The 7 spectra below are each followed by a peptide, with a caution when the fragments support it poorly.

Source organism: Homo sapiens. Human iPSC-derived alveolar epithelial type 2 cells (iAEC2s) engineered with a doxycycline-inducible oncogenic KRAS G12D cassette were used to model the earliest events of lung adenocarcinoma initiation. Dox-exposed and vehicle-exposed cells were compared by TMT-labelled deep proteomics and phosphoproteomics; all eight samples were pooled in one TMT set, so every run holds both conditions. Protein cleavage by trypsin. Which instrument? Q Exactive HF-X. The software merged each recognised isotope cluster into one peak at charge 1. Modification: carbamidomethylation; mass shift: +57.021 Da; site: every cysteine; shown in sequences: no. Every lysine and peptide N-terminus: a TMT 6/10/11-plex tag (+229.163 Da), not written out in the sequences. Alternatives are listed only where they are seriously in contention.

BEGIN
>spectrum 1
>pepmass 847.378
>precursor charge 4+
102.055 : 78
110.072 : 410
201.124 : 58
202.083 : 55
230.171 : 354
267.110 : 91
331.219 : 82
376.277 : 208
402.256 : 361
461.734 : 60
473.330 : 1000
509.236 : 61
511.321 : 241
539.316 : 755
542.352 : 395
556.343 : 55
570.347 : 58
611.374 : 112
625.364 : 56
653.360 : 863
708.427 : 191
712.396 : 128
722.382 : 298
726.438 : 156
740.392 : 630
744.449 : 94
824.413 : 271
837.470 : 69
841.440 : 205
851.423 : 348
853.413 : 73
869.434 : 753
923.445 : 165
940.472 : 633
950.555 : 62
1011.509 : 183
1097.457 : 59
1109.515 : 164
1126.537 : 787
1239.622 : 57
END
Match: TAHNSEAADLEES(ph)FNEHELEPSS(ph)PK
How sure: very high
Cleavages seen: 13 of 24
Peak labels: 102.055: imm(E), 110.072: imm(H), 202.083: internal NS, 230.171: tag ion, 267.110: internal EH, 331.219: b1, 376.277: y1, 402.256: b2, 461.734: b7-18^2, 473.330: y2, 509.236: internal EHEL, 511.321: a3, 539.316: b3, 542.352: y3-98, 625.364: a4, 653.360: b4, 712.396: a5, 722.382: b5-18, 726.438: y5-98, 740.392: b5, 824.413: y5, 841.440: a6, 851.423: b6-18, 869.434: b6, 923.445: b7-17, 940.472: b7, 1011.509: b8, 1109.515: b9-17, 1126.537: b9, 1239.622: b10

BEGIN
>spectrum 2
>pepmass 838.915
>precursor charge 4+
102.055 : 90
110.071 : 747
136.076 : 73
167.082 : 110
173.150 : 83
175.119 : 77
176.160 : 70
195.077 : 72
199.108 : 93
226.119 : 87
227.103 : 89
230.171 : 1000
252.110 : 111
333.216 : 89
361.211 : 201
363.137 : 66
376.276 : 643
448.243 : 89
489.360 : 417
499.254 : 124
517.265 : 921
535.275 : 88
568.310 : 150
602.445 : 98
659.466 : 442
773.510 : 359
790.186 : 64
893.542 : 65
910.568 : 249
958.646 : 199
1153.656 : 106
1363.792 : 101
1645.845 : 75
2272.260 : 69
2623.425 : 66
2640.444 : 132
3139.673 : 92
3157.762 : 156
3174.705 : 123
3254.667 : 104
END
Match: MSSPPSS(ph)PQKCPS(ph)PINEHNGLIK
How sure: low
Other candidates: MSSPPS(ph)S(ph)PQKCPSPINEHNGLIK [very low]; MSSPPS(ph)SPQKCPS(ph)PINEHNGLIK [very low]; MSS(ph)PPSS(ph)PQKCPSPINEHNGLIK [very low]
The doubt is over which residue is modified.
Peak labels (best match): 102.055: imm(E), 110.071: imm(H), 226.119: internal PQ, 230.171: tag ion, 252.110: internal HN, 333.216: a1, 361.211: b1, 376.276: y1, 448.243: b2, 489.360: y2, 517.265: b3-18, 535.275: b3, 602.445: y3, 659.466: y4, 773.510: y5, 893.542: y6-17, 910.568: y6, 1153.656: y8, 1363.792: y10, 2272.260: y16-98

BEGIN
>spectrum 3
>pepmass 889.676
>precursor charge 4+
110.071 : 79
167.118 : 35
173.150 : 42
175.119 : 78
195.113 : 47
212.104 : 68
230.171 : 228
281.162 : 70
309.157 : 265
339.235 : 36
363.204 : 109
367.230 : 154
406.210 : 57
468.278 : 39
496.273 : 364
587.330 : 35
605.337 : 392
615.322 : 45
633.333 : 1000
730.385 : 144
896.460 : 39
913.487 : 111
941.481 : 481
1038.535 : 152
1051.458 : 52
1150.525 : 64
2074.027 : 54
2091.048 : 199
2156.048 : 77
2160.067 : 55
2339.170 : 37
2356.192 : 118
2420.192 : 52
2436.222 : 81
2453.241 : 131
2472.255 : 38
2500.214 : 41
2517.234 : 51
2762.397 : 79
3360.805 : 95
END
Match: HEHPPNPPVS(ph)PGKTVNDVNSNNNM(ox)SYR
How sure: low
Other candidates: HEHPPNPPVSPGKTVNDVNS(ph)NNNM(ox)SYR [very low]; HEHPPNPPVSPGKTVNDVNSNNNM(ox)S(ph)YR [very low]; HEHPPNPPVSPGKT(ph)VNDVNSNNNM(ox)SYR [very low]
The doubt is over which residue is modified.
Peak labels (best match): 110.071: imm(H), 167.118: internal PP-28, 175.119: y1, 195.113: internal PP, 212.104: internal PN, 230.171: tag ion, 309.157: internal PPN, 339.235: a1, 367.230: b1, 406.210: internal PPNP, 468.278: a2, 496.273: b2, 605.337: a3, 615.322: b3-18, 633.333: b3, 730.385: b4, 913.487: a6, 941.481: b6, 1038.535: b7, 1051.458: y9-64, 1150.525: y10-64, 2091.048: y17-64, 2420.192: y20-98, 2517.234: y21-98

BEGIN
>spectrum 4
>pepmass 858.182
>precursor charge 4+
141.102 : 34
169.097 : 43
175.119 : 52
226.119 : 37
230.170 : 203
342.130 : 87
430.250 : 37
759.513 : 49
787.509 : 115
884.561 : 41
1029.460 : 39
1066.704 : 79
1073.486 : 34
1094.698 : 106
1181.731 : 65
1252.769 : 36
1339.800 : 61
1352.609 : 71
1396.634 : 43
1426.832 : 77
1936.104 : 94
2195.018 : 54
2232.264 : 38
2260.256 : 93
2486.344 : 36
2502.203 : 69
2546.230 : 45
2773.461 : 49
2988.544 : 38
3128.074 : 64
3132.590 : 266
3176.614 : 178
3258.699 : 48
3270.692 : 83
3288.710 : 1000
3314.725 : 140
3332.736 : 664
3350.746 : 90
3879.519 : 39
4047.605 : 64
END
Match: AEKPPLSASSPQQRPPEPETGES(ph)AGTSR
How sure: very low
Other candidates: AEKPPLSASSPQQRPPEPET(ph)GESAGTSR [very low]; AEKPPLSASSPQQRPPEPETGESAGTS(ph)R [very low]; AEKPPLSASSPQQRPPEPETGESAGT(ph)SR [very low]
The doubt is over which residue is modified.
Peak labels (best match): 175.119: y1, 230.170: tag ion, 430.250: b2, 759.513: a3, 787.509: b3, 884.561: b4, 1066.704: a6, 1073.486: y11-98, 1094.698: b6, 1181.731: b7, 1252.769: b8, 1339.800: b9, 1396.634: y14-98, 1426.832: b10, 1936.104: b14

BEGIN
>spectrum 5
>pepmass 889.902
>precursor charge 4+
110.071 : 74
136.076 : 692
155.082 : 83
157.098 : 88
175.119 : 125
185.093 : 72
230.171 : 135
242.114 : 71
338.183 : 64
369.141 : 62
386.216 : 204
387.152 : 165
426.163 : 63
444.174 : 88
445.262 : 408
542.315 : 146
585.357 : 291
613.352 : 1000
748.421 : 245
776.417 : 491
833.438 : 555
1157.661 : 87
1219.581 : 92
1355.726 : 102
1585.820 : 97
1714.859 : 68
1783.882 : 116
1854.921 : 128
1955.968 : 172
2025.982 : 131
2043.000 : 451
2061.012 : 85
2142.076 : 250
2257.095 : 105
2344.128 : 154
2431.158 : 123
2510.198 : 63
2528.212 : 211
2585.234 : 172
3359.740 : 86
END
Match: TGGPAYGPSSDVSTAS(ph)ETES(ph)EKREEPNR
How sure: very low
Other candidates: TGGPAYGPSSDVS(ph)TASETES(ph)EKREEPNR [very low]; TGGPAYGPSSDVST(ph)ASETES(ph)EKREEPNR [very low]
The doubt is over which residue is modified.
Peak labels (best match): 136.076: imm(Y), 155.082: internal GP, 157.098: internal PS-28, 175.119: y1, 185.093: internal PS, 230.171: tag ion, 242.114: internal GPS, 386.216: y3, 387.152: internal PSSD, 445.262: b3, 542.315: b4, 585.357: a5, 613.352: b5, 748.421: a6, 776.417: b6, 833.438: b7, 1157.661: y7, 1219.581: b11, 1355.726: y9-98, 1585.820: y11-98, 1714.859: y12-98

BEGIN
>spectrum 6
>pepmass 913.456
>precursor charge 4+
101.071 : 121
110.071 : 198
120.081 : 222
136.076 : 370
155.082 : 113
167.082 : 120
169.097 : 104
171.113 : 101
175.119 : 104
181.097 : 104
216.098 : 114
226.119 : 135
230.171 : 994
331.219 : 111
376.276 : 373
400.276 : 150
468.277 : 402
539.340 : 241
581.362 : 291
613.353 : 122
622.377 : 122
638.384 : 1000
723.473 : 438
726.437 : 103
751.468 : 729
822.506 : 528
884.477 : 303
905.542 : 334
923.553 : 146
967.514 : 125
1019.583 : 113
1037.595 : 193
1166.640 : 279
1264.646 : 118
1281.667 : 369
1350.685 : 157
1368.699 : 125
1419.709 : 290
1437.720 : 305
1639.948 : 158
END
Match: THLGLATNEDSSLLAKDS(ph)PPT(ph)PTM(ox)YK
How sure: moderate
Other candidates: THLGLATNEDSS(ph)LLAKDSPPT(ph)PTM(ox)YK [very low]
The doubt is over which residue is modified.
Peak labels (best match): 110.071: imm(H), 136.076: imm(Y), 171.113: internal LG, 216.098: internal TN, 230.171: tag ion, 331.219: b1, 376.276: y1, 468.277: b2, 539.340: y2, 581.362: b3, 622.377: y3-64, 638.384: b4, 723.473: a5, 751.468: b5, 822.506: b6, 884.477: y5, 905.542: b7-18, 923.553: b7, 967.514: y6-98, 1019.583: b8-18, 1037.595: b8, 1166.640: b9, 1264.646: b10-17, 1281.667: b10, 1350.685: b11-18, 1368.699: b11, 1437.720: b12-18

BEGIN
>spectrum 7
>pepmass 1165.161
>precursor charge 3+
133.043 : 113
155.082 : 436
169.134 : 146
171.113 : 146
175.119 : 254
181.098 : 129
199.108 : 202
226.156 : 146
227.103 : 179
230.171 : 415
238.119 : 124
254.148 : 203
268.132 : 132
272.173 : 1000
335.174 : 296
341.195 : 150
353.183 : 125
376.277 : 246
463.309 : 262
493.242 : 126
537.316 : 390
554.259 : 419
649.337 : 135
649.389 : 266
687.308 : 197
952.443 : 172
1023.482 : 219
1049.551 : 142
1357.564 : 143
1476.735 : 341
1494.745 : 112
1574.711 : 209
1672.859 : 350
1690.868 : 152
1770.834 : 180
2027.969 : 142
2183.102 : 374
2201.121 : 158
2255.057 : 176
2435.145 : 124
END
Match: SSSSASSEASETCQSVSECSS(ph)PTSDWSK
How sure: low
Other candidates: SSSSASSEAS(ph)ETCQSVSECSSPTSDWSK [very low]; SSSSASSEASETCQSVSECS(ph)SPTSDWSK [very low]; SSSSASSEASETCQSVS(ph)ECSSPTSDWSK [very low]
The doubt is over which residue is modified.
Peak labels (best match): 133.043: imm(C(cam)), 230.171: tag ion, 376.277: y1, 463.309: y2, 649.337: b5, 649.389: y3, 952.443: b8, 1023.482: b9, 1049.551: y7